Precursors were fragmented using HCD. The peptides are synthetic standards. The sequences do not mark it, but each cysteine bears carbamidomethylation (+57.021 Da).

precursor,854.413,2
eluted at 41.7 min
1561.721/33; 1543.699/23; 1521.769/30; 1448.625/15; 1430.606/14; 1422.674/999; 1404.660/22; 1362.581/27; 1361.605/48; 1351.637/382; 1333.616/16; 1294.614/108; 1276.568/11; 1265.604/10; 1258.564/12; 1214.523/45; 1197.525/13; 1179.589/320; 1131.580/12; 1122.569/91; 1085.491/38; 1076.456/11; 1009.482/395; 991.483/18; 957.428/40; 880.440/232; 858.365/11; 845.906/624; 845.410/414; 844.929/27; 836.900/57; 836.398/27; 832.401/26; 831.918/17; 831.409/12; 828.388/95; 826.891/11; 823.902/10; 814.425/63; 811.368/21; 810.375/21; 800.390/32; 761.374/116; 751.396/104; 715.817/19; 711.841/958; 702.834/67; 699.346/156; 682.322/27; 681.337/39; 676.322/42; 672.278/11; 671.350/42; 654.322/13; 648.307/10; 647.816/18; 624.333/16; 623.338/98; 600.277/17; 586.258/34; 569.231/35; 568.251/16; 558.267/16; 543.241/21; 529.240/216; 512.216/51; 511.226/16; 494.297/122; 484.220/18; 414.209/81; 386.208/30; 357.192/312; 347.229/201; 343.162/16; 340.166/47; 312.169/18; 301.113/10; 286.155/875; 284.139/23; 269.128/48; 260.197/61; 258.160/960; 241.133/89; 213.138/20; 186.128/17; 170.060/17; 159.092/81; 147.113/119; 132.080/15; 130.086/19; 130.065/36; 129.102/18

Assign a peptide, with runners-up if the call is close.
WVAGDGLEEQEFSIK
Confidence in the match: secure

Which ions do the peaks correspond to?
[(147.113, "y1"), (260.197, "y2"), (347.229, "y3"), (494.297, "y4"), (623.338, "y5"), (751.396, "y6"), (880.440, "y7"), (1009.482, "y8"), (1122.569, "y9"), (1179.589, "y10"), (1294.614, "y11"), (647.816, "y11 2+"), (1351.637, "y12"), (676.322, "y12 2+"), (1422.674, "y13"), (711.841, "y13 2+"), (761.374, "y14 2+"), (286.155, "b2"), (357.192, "b3"), (414.209, "b4"), (529.240, "b5"), (586.258, "b6"), (699.346, "b7"), (828.388, "b8"), (957.428, "b9"), (1085.491, "b10"), (1214.523, "b11"), (1361.605, "b12"), (1448.625, "b13"), (1561.721, "b14"), (129.102, "y1-H2O"), (130.086, "y1-NH3"), (1333.616, "y12-H2O"), (1404.660, "y13-H2O"), (702.834, "y13-H2O 2+"), (511.226, "b5-H2O"), (568.251, "b6-H2O"), (681.337, "b7-H2O"), (810.375, "b8-H2O"), (1543.699, "b14-H2O"), (258.160, "a2"), (558.267, "a6"), (671.350, "a7"), (800.390, "a8"), (845.410, "precursor-H2O 2+"), (845.906, "precursor-NH3 2+"), (301.113, "internal AGDG"), (343.162, "internal VAGD"), (159.092, "imm W")]

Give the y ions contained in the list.
y1, y2, y3, y4, y5, y6, y7, y8, y9, y10, y11, y12, y13 and y14.

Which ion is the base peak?
Peak at m/z 1422.674, assigned y13: the last 13 residues (AGDGLEEQEFSIK), charge 1+.

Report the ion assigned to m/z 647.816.
Peak at m/z 647.816, assigned y11 2+: the last 11 residues (DGLEEQEFSIK), charge 2+.